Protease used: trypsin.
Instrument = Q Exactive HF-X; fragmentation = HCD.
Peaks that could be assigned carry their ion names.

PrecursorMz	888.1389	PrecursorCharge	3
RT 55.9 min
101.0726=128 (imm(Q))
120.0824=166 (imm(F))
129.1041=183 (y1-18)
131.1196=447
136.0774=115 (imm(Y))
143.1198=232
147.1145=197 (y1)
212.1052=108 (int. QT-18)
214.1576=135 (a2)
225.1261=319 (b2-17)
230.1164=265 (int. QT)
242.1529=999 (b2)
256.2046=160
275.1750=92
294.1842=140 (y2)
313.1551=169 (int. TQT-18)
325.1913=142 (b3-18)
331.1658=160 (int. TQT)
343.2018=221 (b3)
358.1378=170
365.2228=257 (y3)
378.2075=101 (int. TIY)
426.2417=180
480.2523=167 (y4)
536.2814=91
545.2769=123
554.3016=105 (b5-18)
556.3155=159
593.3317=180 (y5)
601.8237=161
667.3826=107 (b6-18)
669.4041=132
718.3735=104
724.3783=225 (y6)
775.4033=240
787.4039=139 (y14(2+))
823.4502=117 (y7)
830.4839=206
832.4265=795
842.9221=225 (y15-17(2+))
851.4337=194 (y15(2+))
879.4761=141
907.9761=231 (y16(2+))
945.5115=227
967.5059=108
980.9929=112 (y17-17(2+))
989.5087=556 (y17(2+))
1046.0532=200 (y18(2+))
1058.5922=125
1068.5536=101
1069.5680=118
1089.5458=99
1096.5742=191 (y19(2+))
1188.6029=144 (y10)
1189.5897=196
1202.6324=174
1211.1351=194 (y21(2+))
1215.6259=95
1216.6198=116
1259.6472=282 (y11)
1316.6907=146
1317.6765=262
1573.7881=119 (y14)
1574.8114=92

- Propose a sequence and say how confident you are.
  LQTQTIYIQNSLANNHVMLDAFK
How sure: 0.99
Lower-ranked matches: n/a

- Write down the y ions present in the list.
  y1, y2, y3, y4, y5, y6, y7, y10, y11, y14, y15, y16, y17, y18, y19 and y21.

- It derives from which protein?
  Magnesium transporter CorA family protein (KII88_03990, A0AB35FYD9, Leuconostoc gelidum), residues 168 to 190 (not unique: other genes encoding it, 2).

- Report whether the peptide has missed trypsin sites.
  Missed cleavages: none.

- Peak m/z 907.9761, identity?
  m/z 907.9761 is due to y16(2+), that is, the last 16 residues (IQNSLANNHVMLDAFK), charge 2+.